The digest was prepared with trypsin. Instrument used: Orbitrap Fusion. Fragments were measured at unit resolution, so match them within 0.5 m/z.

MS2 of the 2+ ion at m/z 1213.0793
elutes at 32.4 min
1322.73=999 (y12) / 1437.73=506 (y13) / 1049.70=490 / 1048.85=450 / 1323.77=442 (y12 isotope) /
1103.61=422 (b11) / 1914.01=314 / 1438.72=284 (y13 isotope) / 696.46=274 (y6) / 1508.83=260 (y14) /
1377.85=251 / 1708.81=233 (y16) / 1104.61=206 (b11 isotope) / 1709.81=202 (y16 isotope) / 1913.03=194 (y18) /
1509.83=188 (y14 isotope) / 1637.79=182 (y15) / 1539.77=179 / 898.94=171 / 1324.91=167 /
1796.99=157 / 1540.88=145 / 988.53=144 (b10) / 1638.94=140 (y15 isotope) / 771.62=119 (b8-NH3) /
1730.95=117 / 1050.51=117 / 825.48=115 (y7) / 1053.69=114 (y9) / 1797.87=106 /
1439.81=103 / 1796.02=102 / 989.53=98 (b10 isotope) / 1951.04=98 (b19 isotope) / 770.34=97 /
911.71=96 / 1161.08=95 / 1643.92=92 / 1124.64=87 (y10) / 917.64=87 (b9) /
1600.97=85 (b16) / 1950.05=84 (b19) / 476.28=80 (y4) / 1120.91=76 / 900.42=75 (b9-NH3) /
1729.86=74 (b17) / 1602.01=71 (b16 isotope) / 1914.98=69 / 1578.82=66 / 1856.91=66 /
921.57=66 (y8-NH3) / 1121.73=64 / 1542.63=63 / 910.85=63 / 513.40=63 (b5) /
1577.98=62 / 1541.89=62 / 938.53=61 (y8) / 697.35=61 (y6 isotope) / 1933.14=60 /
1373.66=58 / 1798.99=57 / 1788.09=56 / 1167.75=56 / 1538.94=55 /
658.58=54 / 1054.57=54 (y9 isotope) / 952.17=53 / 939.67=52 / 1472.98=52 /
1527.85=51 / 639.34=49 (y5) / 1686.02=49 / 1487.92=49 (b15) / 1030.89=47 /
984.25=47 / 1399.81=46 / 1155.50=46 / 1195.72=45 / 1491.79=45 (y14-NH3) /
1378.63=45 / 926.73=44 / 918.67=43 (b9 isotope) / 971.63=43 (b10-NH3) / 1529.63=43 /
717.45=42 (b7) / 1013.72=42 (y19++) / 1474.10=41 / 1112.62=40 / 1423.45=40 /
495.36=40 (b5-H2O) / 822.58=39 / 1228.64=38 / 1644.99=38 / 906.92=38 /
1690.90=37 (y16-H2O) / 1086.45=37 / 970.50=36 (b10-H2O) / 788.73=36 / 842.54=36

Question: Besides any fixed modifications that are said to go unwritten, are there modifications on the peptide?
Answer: None.

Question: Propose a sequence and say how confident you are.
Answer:
1. LAQSIGFAEADPTADIEGYDVSR (99%)

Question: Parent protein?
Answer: Homoserine dehydrogenase (B2M23_13935, A0AAC9W3X8), residues 179 to 201; it is shared, with other genes numbering 1.